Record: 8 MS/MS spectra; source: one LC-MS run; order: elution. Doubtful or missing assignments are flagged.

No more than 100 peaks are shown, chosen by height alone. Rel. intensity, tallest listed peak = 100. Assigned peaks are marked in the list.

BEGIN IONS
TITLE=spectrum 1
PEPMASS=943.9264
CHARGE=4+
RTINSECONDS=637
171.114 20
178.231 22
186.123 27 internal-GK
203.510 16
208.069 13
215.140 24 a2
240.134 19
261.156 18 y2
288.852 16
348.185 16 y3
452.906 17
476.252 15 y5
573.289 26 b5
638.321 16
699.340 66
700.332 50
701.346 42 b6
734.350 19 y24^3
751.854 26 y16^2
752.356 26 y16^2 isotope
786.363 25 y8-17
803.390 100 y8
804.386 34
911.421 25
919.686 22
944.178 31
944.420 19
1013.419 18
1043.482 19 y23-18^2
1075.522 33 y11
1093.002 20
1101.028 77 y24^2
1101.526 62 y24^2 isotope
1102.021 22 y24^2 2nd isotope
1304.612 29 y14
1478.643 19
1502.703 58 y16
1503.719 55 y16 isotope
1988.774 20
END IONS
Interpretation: LEKSDQSSTEDS[Phospho]GKPTGGNSGKPTGGDSGKPTEAGSNK [less likely]; else LEKSDQSS[Phospho]TEDSGKPTGGNSGKPTGGDSGKPTEAGSNK [less likely]; else LEKSDQS[Phospho]STEDSGKPTGGNSGKPTGGDSGKPTEAGSNK [less likely]; else LEKSDQSST[Phospho]EDSGKPTGGNSGKPTGGDSGKPTEAGSNK [less likely]
Positional isomers that this scan does not fully resolve.
Observed mass: 3771.676 Da

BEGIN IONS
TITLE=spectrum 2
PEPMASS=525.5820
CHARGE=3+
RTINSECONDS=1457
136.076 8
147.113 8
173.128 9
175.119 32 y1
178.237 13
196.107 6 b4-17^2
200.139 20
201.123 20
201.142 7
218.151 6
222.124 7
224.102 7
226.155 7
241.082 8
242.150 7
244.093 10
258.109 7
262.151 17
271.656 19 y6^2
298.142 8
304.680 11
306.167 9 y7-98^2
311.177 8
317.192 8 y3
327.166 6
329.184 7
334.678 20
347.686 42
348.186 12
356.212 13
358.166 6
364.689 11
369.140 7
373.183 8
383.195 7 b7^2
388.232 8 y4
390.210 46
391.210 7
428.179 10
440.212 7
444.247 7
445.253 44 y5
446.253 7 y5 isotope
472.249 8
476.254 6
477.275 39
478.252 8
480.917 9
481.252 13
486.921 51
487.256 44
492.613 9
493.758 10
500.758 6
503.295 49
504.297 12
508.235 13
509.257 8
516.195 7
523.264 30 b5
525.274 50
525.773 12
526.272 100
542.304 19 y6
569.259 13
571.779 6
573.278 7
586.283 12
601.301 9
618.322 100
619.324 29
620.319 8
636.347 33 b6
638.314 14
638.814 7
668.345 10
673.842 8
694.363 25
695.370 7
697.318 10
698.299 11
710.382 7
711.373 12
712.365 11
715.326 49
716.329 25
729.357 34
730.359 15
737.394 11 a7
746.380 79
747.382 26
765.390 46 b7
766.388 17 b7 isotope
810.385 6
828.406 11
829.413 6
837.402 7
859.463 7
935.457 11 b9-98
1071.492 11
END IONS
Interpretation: GPRPDLETS[Phospho]PGAAAR [highly likely]
Monoisotopic mass: 1573.7250 Da
Error: -0.5 ppm
Observed mass: 1573.724 Da
Residues the ladder does not order: G1-D5, T8-S9
Another precursor seems to contribute: AKEEQELQDIQSR/3 at m/z 525.27, with 200.139 b2, 262.151 y2, 329.184 b3, 390.210 y3, 503.295 y4, 586.283 b5, 618.322 y5, 715.326 b6, 746.380 y6, 828.406 b7, 859.463 y7, 1071.492 b9

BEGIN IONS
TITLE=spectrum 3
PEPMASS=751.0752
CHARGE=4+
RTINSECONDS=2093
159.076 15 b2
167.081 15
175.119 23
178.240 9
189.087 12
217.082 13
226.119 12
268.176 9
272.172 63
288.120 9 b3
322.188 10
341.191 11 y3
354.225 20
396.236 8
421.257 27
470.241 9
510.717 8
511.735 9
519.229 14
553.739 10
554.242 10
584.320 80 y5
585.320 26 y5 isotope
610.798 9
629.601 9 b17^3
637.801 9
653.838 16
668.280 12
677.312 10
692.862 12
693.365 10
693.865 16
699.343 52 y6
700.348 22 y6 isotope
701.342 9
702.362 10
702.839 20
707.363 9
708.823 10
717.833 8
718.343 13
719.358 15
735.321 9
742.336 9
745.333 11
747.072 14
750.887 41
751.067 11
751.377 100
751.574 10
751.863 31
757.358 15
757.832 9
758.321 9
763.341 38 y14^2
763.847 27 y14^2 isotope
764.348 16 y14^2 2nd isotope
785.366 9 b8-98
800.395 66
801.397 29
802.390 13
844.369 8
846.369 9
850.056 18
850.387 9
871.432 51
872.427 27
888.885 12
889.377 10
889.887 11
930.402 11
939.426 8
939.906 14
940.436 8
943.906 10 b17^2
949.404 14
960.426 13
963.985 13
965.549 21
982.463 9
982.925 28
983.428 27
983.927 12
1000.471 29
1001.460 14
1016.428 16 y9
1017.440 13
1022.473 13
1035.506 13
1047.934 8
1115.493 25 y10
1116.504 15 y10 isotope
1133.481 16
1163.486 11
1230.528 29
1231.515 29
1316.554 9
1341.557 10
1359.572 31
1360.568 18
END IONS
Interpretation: TGEPS[Phospho]PPHDVLHEPPDTVSDDDKDHGK [highly likely]
Monoisotopic mass: 3000.2775 Da
Error: -1.9 ppm
Observed mass: 3000.272 Da
Residues the ladder does not order: T1-G2, P4-E13, P14-T17, S19-D21, K23-D24, H25-K27

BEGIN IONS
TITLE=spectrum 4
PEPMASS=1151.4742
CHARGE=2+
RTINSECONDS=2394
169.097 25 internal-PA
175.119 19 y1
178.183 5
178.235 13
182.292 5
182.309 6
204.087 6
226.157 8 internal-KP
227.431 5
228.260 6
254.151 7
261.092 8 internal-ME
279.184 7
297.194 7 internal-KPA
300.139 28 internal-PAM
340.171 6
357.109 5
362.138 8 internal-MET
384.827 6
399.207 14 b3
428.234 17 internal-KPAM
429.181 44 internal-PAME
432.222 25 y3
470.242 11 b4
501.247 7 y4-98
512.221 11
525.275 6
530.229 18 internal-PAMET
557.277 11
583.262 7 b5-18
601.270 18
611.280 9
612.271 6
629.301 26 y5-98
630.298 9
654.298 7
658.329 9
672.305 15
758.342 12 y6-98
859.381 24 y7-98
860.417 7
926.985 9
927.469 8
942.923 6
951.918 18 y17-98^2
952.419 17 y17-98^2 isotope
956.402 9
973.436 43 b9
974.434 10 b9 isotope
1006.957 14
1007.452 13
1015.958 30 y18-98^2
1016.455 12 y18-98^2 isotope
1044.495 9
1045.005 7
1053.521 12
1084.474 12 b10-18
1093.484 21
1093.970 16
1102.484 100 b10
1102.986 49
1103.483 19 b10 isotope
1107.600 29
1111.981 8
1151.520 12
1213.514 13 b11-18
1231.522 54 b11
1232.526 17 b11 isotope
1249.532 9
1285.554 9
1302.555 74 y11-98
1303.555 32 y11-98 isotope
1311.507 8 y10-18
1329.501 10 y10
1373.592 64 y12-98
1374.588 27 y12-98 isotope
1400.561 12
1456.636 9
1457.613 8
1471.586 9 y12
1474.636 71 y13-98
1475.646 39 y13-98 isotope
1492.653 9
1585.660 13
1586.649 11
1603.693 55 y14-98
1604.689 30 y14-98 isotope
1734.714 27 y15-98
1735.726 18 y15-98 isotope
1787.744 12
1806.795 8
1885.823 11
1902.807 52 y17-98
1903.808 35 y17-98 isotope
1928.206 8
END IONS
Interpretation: [Acetyl]-MKPAMETAAEENTEQS[Phospho]QER [almost certain]
Monoisotopic mass: 2300.9290 Da
Error: +2.1 ppm
Observed mass: 2300.934 Da
Residues the ladder does not order: M1-P3, M5-T7, N12-S16, Q17-E18

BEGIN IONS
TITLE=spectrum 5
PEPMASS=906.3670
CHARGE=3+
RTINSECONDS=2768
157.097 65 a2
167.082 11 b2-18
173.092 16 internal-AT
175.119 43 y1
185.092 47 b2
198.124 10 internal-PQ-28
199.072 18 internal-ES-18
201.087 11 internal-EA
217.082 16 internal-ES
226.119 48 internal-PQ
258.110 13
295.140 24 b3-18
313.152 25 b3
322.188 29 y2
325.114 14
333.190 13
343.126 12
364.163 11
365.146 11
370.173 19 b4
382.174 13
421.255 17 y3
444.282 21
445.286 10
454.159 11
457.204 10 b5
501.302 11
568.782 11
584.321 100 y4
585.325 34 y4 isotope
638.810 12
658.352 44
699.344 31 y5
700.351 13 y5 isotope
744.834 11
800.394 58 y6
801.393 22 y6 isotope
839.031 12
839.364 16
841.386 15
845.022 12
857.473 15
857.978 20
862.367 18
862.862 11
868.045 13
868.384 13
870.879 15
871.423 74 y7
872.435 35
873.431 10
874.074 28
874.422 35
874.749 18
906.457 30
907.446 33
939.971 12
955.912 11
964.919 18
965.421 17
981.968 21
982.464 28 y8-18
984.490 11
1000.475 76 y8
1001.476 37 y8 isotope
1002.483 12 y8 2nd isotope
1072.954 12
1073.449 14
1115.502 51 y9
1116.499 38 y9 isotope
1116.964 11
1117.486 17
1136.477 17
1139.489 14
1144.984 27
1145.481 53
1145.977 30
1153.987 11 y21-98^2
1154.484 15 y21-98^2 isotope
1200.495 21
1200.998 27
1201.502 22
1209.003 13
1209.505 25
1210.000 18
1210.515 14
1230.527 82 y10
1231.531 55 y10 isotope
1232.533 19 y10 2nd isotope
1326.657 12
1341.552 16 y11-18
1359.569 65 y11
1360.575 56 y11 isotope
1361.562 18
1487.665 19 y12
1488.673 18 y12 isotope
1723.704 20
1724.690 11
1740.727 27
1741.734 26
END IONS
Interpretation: SPQGSS[Phospho]ESTSSDKEDDEATDYVFR [less likely]; else SPQGSSES[Phospho]TSSDKEDDEATDYVFR [less likely]; else SPQGSSEST[Phospho]SSDKEDDEATDYVFR [less likely]; else SPQGSSESTS[Phospho]SDKEDDEATDYVFR [less likely]
Positional isomers that this scan does not fully resolve.
Observed mass: 2716.079 Da

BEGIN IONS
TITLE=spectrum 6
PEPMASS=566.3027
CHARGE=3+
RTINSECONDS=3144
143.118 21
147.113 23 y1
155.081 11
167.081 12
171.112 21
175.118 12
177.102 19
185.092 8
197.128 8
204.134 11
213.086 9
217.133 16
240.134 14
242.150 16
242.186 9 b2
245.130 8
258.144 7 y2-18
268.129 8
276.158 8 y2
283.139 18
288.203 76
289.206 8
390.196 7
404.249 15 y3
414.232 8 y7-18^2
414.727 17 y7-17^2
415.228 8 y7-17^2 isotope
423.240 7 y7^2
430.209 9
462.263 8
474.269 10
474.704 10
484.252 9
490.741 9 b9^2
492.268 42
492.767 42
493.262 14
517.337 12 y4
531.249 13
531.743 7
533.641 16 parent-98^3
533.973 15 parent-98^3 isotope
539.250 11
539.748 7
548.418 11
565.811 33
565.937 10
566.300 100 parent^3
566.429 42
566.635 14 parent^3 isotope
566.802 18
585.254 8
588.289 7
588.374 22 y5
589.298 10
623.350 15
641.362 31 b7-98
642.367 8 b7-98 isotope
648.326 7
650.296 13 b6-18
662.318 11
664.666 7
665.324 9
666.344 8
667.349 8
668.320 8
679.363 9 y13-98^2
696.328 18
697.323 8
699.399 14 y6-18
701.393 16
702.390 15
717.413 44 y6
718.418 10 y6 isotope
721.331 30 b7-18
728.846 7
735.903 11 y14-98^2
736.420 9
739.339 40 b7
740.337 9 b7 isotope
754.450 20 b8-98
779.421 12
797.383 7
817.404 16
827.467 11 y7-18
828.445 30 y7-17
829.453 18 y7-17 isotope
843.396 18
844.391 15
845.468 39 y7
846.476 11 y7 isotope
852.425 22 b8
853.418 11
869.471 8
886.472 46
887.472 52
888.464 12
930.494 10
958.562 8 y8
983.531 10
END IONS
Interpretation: KIS[Phospho]GTTALQEALKEK [more likely than not]; else KISGT[Phospho]TALQEALKEK [less likely]
Positional isomers that this scan does not fully resolve.
Observed mass: 1695.886 Da

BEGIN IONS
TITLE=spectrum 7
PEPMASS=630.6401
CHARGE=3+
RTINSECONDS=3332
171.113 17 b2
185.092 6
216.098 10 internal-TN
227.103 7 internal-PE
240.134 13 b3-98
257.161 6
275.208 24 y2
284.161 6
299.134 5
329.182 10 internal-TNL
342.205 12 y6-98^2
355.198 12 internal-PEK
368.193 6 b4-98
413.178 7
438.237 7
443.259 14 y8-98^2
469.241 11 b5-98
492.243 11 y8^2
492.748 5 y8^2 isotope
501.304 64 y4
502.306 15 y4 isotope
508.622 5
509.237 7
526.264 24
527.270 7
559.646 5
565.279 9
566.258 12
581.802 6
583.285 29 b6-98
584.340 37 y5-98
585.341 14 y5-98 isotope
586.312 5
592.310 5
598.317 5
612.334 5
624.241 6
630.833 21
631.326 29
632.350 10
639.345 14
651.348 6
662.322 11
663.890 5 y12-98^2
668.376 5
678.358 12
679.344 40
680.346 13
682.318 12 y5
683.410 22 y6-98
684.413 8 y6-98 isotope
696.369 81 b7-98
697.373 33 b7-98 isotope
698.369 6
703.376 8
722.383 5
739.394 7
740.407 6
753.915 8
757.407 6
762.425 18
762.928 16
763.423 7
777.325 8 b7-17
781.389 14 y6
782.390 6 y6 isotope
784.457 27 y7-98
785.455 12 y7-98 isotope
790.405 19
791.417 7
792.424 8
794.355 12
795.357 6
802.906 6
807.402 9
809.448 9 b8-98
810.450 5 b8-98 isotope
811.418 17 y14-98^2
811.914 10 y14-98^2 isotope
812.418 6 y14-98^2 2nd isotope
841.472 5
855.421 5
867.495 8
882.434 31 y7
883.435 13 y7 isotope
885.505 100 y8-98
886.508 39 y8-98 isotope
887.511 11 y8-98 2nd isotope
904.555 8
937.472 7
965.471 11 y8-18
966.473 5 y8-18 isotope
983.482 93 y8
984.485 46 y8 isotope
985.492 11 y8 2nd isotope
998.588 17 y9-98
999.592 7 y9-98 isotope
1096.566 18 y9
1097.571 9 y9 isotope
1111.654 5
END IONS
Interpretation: GIS[Phospho]QTNLITTVT[Phospho]PEKK [almost certain]
Monoisotopic mass: 1888.8948 Da
Error: +1.9 ppm
Observed mass: 1888.898 Da
Residues the ladder does not order: G1-I2, S3-L7, P13-E14

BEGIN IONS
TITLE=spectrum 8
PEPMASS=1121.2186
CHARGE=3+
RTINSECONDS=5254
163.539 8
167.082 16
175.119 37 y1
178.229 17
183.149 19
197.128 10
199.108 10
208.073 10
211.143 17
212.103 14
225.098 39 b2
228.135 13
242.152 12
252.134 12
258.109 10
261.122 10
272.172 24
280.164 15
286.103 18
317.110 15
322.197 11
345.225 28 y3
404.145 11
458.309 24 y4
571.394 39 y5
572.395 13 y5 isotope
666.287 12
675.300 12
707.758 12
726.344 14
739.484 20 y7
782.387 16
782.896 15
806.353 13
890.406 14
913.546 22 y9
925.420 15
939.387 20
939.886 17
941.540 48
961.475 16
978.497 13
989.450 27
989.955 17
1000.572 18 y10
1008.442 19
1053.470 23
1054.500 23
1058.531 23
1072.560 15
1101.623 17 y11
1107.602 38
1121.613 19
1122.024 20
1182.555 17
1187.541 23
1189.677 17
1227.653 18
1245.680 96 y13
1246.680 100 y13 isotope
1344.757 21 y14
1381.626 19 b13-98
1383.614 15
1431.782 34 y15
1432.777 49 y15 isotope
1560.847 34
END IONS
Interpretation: SHPSLSTTNQQMS[Phospho]PIIQSVGSTSSSPALLGIR [less likely]; else SHPSLS[Phospho]TTNQQMSPIIQSVGSTSSSPALLGIR [less likely]; else SHPS[Phospho]LSTTNQQMSPIIQSVGSTSSSPALLGIR [less likely]; else SHPSLST[Phospho]TNQQMSPIIQSVGSTSSSPALLGIR [less likely]
Positional isomers that this scan does not fully resolve.
Observed mass: 3360.634 Da

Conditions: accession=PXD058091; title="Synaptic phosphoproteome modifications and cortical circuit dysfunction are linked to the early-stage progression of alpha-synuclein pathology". Derived from Mus musculus. Experimental condition: strain: C57; material: sensorimotor cortex homogenate; treatment: monomeric alpha-synuclein (control); time: 3 months post-injection; extract: phosphopeptide enrichment (PolyMAC). Protein cleavage by trypsin. Instrument and fragmentation method: Orbitrap Fusion Lumos, HCD.